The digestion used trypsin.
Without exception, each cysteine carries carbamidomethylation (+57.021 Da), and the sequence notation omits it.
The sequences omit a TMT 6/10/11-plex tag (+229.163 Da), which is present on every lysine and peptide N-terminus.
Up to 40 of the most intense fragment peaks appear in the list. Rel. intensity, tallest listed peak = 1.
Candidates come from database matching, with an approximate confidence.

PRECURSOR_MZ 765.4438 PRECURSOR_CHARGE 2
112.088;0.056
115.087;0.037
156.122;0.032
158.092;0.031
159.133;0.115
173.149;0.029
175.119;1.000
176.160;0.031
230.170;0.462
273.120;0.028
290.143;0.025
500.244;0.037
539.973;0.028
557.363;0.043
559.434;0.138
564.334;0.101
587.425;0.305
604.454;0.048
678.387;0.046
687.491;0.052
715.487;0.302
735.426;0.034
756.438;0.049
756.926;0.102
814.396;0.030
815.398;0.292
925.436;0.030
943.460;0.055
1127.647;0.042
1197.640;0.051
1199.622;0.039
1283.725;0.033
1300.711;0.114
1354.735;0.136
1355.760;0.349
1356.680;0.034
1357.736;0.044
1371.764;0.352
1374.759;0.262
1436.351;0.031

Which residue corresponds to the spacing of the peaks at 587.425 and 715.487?
The residue mass of glutamine (Q) is 128.059, which matches the gap of 128.062.

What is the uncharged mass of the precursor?
Computed: 1528.873 Da. Method: (m/z − 1.00728) × 2.

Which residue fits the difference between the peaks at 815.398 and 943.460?
Delta = 128.062; match: glutamine (Q) (residue mass 128.059).

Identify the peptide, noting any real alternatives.
KQPSNNLDR (confidence 0.95)

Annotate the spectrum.
  175.119 y1
  230.170 whole tag
  1355.760 b8
  587.425 b1
  715.487 b2
  815.398 y7
  559.434 a1
  756.926 prec-NH3 2+
  564.334 b6 2+
  112.088 immonium R-NH3
  943.460 y8
  687.491 a2
  756.438 prec-H2O 2+
  678.387 b8 2+
  1127.647 b6
  500.244 y4-NH3
  158.092 y1-NH3
  925.436 y8-H2O
  273.120 y2-NH3
  290.143 y2

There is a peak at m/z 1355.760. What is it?
m/z 1355.760 is identified as b8, representing the first 8 residues (KQPSNNLD), charge 1+.

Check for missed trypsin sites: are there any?
After K1; 1 in total.